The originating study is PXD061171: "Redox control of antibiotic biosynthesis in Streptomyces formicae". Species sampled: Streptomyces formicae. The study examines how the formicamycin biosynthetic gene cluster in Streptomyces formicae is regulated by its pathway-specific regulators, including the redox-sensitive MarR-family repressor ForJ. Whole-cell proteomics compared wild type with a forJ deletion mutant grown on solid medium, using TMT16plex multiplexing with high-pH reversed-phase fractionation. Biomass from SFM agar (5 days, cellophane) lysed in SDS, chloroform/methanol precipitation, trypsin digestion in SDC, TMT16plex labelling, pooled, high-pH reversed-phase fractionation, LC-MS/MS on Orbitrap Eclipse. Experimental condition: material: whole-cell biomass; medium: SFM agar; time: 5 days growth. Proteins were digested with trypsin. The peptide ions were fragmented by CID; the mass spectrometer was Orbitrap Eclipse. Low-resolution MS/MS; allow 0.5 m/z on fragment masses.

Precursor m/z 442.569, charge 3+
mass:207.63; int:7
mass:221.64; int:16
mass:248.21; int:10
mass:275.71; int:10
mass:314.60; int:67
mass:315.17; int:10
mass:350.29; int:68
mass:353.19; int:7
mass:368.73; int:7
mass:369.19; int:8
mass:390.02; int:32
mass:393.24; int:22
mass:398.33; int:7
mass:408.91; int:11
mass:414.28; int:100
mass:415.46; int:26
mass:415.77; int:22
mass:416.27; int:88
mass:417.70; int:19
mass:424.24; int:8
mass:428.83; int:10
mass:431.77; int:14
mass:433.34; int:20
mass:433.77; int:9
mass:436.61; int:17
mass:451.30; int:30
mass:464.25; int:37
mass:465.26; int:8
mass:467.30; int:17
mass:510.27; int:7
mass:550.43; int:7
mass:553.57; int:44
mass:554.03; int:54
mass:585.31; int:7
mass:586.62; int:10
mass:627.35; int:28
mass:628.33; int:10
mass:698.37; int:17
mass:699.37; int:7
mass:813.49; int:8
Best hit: (+304.21)-HADAYAAFR - firm
PTMs: a TMTpro tag on the N-terminus; Theoretical neutral mass: 1324.6849 Da; Protein match: Glycosyl (KY5_3148, A0A291Q9H0); Order taken from the database: A7-R9
Ions assigned:
b1^2+: 221.64
y5^2+ or b3^2+: 314.60
y3: 393.24
y7-H2O^2+: 398.33
a1: 414.28
b5^2+: 431.77
y8-H2O^2+: 433.77
precursor-H2O^3+: 436.61
y4: 464.25
y4 M+1: 465.26
b6^2+: 467.30
y5: 627.35
y6: 698.37
y7: 813.49